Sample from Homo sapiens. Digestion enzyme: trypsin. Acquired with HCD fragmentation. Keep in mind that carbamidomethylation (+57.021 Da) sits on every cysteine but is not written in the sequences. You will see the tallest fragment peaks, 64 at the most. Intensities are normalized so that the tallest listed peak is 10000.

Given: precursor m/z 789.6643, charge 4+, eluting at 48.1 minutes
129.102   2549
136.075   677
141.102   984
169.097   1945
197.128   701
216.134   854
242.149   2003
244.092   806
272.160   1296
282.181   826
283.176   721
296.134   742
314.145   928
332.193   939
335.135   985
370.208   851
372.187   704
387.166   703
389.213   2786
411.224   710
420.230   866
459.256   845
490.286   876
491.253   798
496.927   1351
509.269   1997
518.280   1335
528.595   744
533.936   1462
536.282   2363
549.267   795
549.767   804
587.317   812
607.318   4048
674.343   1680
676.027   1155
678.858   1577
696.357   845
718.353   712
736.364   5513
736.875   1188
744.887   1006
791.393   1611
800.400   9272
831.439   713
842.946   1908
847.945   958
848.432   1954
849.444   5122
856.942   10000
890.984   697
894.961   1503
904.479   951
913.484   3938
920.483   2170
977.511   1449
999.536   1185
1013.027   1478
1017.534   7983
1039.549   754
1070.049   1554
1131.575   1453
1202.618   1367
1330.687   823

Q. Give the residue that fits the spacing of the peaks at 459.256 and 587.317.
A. Measured gap 128.061 versus residue mass 128.059: a match to glutamine (Q).

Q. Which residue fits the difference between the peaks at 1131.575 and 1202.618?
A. With a residue mass of 71.037, alanine (A) matches the gap of 71.043.

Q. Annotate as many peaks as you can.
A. y3 +NAK 332.193, y4 +G 389.213, y5 +F 536.282, y6 +A 607.318, y7 +E 736.364, y8 +L 849.444, y9 +A 920.483, y10 +P 1017.534, y10 2+ 509.269, y11 +N 1131.575, y12 +A 1202.618, y16 2+ 842.946, b2 +SK 216.134, b4 +KD 459.256, b5 +Q 587.317, b6 +S 674.343, b13 2+ 678.858, b14 3+ +D 491.253, b15 2+ +Q 800.400, b15 3+ 533.936, b16 2+ +I 856.942, b17 2+ +I 913.484, b18 2+ +Q 977.511, b19 2+ +A 1013.027, b20 2+ +N 1070.049, y1-H2O 129.102, y4-NH3 372.187, y7-H2O 718.353, y8-H2O 831.439, b15-H2O 2+ 791.393, b16-H2O 2+ 847.945, b16-NH3 2+ 848.432, b17-H2O 2+ 904.479, internal PA-CO 141.102, internal PA 169.097, internal QI 242.149, internal DQ 244.092, internal GTL 272.160, internal PAL 282.181, internal PGK 283.176, internal QAN 314.145, internal SPGK 370.208, internal PALE 411.224

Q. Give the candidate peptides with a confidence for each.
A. SKKDQSPGKGTLEDQIIQANPALEAFGNAK
Estimated confidence: almost certain, 99%

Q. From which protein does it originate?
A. Myosin-7 (MYH7, P12883), residues 205 to 234.